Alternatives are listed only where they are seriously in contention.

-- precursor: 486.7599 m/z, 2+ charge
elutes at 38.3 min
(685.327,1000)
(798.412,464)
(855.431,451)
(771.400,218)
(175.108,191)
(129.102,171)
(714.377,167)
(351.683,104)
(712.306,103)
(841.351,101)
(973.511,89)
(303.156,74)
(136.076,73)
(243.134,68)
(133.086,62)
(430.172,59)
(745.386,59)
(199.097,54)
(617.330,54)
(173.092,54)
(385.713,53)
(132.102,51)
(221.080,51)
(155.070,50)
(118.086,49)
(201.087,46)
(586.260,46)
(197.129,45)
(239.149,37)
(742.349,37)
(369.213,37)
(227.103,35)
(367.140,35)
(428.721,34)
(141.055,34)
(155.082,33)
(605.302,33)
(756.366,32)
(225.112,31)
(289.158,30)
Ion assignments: y1 +V = 118.09, y2 +G = 175.11, y7 = 745.39, b6 = 685.33, b7 +I = 798.41, b8 +G = 855.43
Top hit: VQRDADIGV
ID confidence: very high
Explained intensity: 50%
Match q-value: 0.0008
Source protein: Flotillin-2 (FLOT2, Q14254)
Position in protein: 175-183
Protein's organism: Homo sapiens

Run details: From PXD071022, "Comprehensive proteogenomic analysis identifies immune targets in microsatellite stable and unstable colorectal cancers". In terms of species, the sample is from Homo sapiens. The sample: material: primary tumor tissue (colon); clinical group: colorectal adenocarcinoma; extract: HLA class I peptides (W6/32 immunoprecipitation). Protease treatment was omitted before the peptides were measured. Acquisition was done on Orbitrap Ascend.